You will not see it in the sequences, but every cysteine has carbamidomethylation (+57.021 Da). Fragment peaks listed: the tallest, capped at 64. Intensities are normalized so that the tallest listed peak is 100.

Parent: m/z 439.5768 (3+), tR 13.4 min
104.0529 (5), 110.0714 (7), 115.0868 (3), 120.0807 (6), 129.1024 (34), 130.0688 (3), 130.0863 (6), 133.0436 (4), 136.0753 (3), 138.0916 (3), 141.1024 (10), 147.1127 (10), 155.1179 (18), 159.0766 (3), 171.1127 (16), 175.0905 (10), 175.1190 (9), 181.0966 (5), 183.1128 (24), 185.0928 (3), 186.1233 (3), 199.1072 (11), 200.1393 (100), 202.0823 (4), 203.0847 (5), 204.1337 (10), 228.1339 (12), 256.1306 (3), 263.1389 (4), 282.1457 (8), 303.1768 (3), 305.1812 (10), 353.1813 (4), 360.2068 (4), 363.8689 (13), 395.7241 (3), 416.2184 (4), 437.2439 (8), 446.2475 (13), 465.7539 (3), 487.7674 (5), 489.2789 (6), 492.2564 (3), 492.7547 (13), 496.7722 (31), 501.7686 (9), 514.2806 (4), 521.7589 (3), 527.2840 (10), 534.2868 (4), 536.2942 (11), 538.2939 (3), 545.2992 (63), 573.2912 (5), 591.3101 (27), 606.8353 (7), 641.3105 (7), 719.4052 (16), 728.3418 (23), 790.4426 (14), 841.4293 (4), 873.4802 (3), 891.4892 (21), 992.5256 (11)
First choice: NLPTTAKGTQTGK - 99%
PTMs: none | Elemental formula: C55H97N17O20 | Monoisotopic mass: 1315.7096 Da | Precursor mass error: -0.8 ppm | Intensity explained: 66% | Cleavages seen: 10 of 12 | Measured neutral mass: 1315.709 Da
Fragment matches:
* 200.14 = a2
* 545.30 = y11^2+
* 129.10 = y1-H2O
* 496.77 = y10^2+
* 591.31 = y6
* 891.49 = y9
* 719.41 = y7
* 171.11 = internal-PT-CO
* 790.44 = y8
* 446.25 = y9^2+
* 363.87 = y11^3+
* 228.13 = b2
* 536.29 = y11-H2O^2+
* 199.11 = internal-PT
* 204.13 = y2
* 147.11 = y1
* 305.18 = y3
* 527.28 = b5
* 437.24 = y9-H2O^2+
* 130.09 = y1-NH3
* 181.10 = internal-PT-H2O
* 487.77 = y10-H2O^2+
* 360.21 = y7^2+
* 534.29 = y5
* 416.22 = y4-NH3
* 395.72 = y8^2+
* 873.48 = y9-H2O
* 186.12 = y2-H2O
* 159.08 = internal-GT

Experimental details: Recorded for this sample: run type: standard. Fragmentation: HCD. No biological sample was used; the peptides were synthesised.